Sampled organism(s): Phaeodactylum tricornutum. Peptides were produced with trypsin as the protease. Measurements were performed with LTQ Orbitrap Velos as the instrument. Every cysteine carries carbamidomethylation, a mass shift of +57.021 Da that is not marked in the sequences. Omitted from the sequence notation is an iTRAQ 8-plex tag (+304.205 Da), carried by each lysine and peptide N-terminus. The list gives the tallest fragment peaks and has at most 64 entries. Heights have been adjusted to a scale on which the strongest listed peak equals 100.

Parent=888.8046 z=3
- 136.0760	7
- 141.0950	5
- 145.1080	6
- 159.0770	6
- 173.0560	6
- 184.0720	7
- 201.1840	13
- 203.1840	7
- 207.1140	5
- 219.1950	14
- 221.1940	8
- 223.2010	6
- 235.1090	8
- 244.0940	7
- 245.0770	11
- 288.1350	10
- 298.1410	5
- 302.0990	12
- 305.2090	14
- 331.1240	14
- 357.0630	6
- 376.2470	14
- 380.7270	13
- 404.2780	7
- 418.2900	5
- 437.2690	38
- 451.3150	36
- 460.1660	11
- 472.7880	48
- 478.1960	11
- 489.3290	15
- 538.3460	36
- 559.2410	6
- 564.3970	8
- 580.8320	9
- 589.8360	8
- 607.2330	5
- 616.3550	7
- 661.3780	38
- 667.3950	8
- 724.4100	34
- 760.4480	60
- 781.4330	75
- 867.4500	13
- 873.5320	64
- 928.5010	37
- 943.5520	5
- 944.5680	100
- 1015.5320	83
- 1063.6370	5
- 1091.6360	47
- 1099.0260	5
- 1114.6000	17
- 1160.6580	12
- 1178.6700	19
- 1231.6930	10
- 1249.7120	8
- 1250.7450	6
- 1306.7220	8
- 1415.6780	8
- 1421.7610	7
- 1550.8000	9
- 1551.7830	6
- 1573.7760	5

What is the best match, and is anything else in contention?
AIGDVLAFSAGDEVSFGGESK, very strong

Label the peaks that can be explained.
- 451.3150: y1 +K
- 538.3460: y2 +S
- 667.3950: y3 +E
- 724.4100: y4 +G
- 781.4330: y5 +G
- 928.5010: y6 +F
- 1015.5320: y7 +S
- 1114.6000: y8 +V
- 1415.6780: y11 +GDE
- 1573.7760: y13 +SA
- 376.2470: b1 +A
- 489.3290: b2 +I
- 661.3780: b4 +GD
- 760.4480: b5 +V
- 873.5320: b6 +L
- 944.5680: b7 +A
- 1091.6360: b8 +F
- 1178.6700: b9 +S
- 1249.7120: b10 +A
- 1306.7220: b11 +G
- 1421.7610: b12 +D
- 1550.8000: b13 +E
- 1160.6580: b9-18
- 1231.6930: b10-18
- 1063.6370: a8
- 159.0770: int. SA
- 173.0560: int. GD
- 207.1140: int. FS-28
- 235.1090: int. FS
- 244.0940: int. AGD
- 245.0770: int. DE
- 302.0990: int. GDE
- 331.1240: int. SAGD
- 305.2090: tag ion

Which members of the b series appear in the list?
b1, b2, b4, b5, b6, b7, b8, b9, b10, b11, b12 and b13.

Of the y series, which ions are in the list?
y1, y2, y3, y4, y5, y6, y7, y8, y11 and y13.

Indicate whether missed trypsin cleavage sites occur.
There are none.

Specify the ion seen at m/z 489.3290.
What appears at m/z 489.3290 is b2, namely the first 2 residues (AI), charge 1+.